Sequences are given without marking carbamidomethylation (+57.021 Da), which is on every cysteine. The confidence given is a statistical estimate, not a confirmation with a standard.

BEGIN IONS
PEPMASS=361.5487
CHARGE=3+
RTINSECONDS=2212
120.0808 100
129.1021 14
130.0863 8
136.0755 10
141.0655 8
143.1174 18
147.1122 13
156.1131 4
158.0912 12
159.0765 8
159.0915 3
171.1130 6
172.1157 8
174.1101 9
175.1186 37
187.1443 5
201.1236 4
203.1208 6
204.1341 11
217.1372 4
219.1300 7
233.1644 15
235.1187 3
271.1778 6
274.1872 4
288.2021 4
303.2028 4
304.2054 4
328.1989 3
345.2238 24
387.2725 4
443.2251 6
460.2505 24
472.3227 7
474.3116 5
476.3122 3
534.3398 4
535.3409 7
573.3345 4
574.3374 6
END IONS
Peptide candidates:
1. TGLTTHLLAR (0.85)
2. something else (0.15)
Modified residues: none | Monoisotopic mass: 1081.6244 Da | Precursor error: -0.1 ppm | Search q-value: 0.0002 | Protein match: Cytosine permease (codB, B4EX93) | Precursor neutral mass: 1081.624 Da | Residues whose order the peaks leave open: T1-G2, L3-H6, L7-A9
Assignments: 175.1186 [y1]; 472.3227 [y4]; 159.0765 [b2]; 158.0912 [y1-NH3]; 141.0655 [b2-H2O]

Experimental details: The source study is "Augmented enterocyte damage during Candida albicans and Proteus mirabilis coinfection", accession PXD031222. Species listed for the study: Candida albicans and Proteus mirabilis HI4320. The digestion used trypsin. Instrument: Q Exactive HF.